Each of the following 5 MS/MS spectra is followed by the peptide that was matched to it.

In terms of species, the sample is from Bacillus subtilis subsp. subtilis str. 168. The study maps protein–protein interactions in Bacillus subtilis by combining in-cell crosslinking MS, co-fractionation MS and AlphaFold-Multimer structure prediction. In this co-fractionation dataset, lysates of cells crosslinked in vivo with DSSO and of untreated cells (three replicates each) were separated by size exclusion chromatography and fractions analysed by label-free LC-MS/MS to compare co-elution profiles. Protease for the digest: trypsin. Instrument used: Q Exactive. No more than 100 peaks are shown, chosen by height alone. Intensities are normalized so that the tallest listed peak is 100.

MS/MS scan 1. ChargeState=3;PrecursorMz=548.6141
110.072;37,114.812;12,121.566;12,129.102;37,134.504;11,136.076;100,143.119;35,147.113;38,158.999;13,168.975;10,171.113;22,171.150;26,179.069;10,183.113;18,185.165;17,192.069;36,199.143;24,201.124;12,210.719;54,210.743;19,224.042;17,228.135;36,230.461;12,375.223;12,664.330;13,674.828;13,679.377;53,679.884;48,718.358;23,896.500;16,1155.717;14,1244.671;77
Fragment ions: imm(H) 110.072 | y1-H2O 129.102 | imm(Y) 136.076 | a2 143.119 | y1 147.113 | b2 171.113 | y3 375.223 | b6 664.330 | y6 718.358
Match: AVIHQDVYDEVVEK
Match probability: 0.90
Next best: nothing close

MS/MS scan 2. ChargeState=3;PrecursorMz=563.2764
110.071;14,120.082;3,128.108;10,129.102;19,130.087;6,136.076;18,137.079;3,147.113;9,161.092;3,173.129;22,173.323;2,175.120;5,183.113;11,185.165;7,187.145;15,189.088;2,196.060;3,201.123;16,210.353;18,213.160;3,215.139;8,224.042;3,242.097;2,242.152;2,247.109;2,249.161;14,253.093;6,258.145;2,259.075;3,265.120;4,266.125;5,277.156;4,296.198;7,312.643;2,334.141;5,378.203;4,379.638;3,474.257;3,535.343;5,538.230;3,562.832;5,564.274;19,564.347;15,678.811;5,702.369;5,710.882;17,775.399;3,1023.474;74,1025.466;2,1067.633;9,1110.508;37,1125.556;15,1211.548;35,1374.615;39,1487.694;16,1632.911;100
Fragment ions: y1-H2O 129.102 | y1-NH3 130.087 | imm(Y) 136.076 | imm(Y) iso1 137.079 | y1 147.113 | int. TS-CO 161.092 | a2 173.129 | b2-H2O 183.113 | int. TL-CO 187.145 | int. TS 189.088 | b2 201.123 | int. TL 215.139 | int. YT-H2O 247.109 | int. LY-CO 249.161 | int. YT 265.120 | int. LY 277.156 | b3-H2O 296.198 | int. TLY 378.203 | y11-H2O++ 678.811 | b9 1023.474 | y9 1110.508 | b11 1211.548 | y11 1374.615 | y12 1487.694
Match: VTLYTSPSC[+71.0371]TSC[+71.0371]RK
Match probability: 0.90
Next best: nothing close

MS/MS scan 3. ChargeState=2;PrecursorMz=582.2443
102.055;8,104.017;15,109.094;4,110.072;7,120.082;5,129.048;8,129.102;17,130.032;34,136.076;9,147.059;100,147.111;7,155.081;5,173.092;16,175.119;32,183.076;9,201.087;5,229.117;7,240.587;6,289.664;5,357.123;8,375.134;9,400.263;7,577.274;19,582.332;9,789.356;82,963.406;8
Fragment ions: a1 102.055 | a2 173.092 | y1 175.119 | b2-H2O 183.076 | b2 201.087 | int. LD 229.117 | b3-H2O 357.123 | b3 375.134 | y4 577.274 | y6 789.356 | y7 963.406
Match: EAC[+71.0371]PDC[+71.0371]LDR
Match probability: 0.90
Next best: nothing close

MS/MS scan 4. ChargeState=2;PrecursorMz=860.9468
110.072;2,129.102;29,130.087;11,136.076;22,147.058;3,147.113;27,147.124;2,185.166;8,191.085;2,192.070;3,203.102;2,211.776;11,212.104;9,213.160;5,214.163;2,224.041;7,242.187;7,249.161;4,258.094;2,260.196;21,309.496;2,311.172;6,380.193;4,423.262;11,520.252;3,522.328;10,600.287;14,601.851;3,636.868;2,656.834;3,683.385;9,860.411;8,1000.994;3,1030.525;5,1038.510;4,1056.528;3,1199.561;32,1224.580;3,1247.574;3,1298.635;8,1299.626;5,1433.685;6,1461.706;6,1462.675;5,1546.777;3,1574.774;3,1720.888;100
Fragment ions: y1-H2O 129.102 | y1-NH3 130.087 | imm(Y) 136.076 | y1 147.113 | y2-H2O 242.187 | y2 260.196 | y3 423.262 | y4 522.328 | b11++ 600.287 | b6 683.385 | y9 1038.510 | b11 1199.561 | y11 1224.580 | b12 1298.635 | b13 1461.706 | a14 1546.777 | b14 1574.774 | parent 1720.888
Match: LNRLADENSADVYLK
Match probability: 0.90
Next best: nothing close

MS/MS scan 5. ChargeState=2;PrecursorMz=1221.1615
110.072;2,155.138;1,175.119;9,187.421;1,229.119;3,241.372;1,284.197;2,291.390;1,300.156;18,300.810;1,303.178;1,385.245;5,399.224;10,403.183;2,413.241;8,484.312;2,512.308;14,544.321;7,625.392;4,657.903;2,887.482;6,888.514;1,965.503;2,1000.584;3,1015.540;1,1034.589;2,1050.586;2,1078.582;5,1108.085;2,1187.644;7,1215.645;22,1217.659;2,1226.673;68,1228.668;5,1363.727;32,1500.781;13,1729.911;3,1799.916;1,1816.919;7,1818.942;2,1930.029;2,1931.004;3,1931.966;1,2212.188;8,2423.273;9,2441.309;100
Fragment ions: imm(H) 110.072 | y1 175.119 | b2 229.119 | int. AIV 284.197 | b3 300.156 | y2 303.178 | a4 385.245 | int. DAIV 399.224 | int. QHH 403.183 | b4 413.241 | a5 484.312 | b5 512.308 | y4 544.321 | b6 625.392 | y7 887.482 | y16++ 965.503 | y8 1000.584 | b10 1078.582 | b11 1215.645 | y10 1226.673 | y11 1363.727 | y12 1500.781 | y14 1729.911 | y15-NH3 1799.916 | y15 1816.919 | y16 1930.029 | parent 2441.309
Match: IDAIVISTQHHPEITLEQIQR
Match probability: 0.99
Next best: nothing close